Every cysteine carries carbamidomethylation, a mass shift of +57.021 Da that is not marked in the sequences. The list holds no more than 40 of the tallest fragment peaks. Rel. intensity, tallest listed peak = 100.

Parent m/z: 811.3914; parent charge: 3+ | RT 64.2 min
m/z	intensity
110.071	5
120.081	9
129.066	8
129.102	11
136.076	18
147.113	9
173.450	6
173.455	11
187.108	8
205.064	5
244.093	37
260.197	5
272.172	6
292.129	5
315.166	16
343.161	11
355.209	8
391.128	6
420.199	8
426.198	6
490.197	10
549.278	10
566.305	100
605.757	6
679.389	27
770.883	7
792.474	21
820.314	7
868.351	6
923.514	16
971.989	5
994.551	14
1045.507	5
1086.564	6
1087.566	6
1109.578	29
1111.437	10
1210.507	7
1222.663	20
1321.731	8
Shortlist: {"GADVM(ox)GSADYQVIDAMLIPNHAK": 0.99}
Mods: oxidation on M5
Elemental formula: C104H166N28O35S2
Calculated mass: 2431.1512 Da
Share of listed intensity explained: 84%
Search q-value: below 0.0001
Protein: Extracellular solute-binding protein, family 1 (SMUL_2868, A0AA86ANI4)
Protein positions: 69-91
Organism: Sulfurospirillum multivorans
Measured neutral mass: 2431.152 Da
Marked peaks:
m/z 147.113: y1
m/z 355.209: y3
m/z 566.305: y5
m/z 679.389: y6
m/z 792.474: y7
m/z 923.514: y8
m/z 994.551: y9
m/z 1109.578: y10
m/z 1222.663: y11
m/z 1321.731: y12
m/z 971.989: y18^2
m/z 1045.507: y19^2
m/z 129.066: b2
m/z 244.093: b3
m/z 343.161: b4
m/z 490.197: b5
m/z 820.314: b9
m/z 1111.437: b11
m/z 1210.507: b12
m/z 129.102: y1-H2O
m/z 549.278: y5-NH3
m/z 426.198: b5-CH4SO
m/z 315.166: a4
m/z 205.064: int. M(ox)G
m/z 292.129: int. YQ
m/z 420.199: int. PNHA
m/z 110.071: imm(H)
m/z 136.076: imm(Y)

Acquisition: Species listed for the study: Sulfurospirillum multivorans and Sulfurospirillum cavolei NBRC 109482. Sample details: material: cells; extract: crude extract, short SDS gel cleanup. Protein cleavage by trypsin. MS2 spectra: HCD, acquired on Orbitrap Fusion.